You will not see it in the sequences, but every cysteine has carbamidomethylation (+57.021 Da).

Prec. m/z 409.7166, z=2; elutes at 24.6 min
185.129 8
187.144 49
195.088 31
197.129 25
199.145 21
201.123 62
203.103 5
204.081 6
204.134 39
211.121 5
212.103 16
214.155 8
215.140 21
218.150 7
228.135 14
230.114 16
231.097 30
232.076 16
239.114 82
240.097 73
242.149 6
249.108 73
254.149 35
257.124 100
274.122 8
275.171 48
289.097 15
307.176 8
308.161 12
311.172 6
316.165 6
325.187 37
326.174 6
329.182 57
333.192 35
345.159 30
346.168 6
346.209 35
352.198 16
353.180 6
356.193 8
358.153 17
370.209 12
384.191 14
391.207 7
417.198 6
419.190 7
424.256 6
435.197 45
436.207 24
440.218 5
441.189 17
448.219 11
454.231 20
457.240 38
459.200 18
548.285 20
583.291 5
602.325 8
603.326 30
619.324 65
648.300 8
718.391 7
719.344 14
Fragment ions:
  249.108 y2
  201.123 b2
  329.182 b3
  457.240 b4
  231.097 y2-H2O
  311.172 b3-H2O
  440.218 b4-NH3
Best candidate: TVQQITE (likely) or TVQQLTE (long shot)
Measured neutral mass: 817.419 Da
Further peaks fit a co-eluting peptide: VVALCAGK, 2+, precursor 409.23. Ions: b2 199.145, y2 204.134, y3 275.171, y5 548.285, y6 619.324, y7 718.391

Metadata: Source species: Leishmania mexicana MHOM/GT/2001/U1103. Proteolysis was carried out with trypsin. The peptide ions were fragmented by HCD; the mass spectrometer was Q Exactive.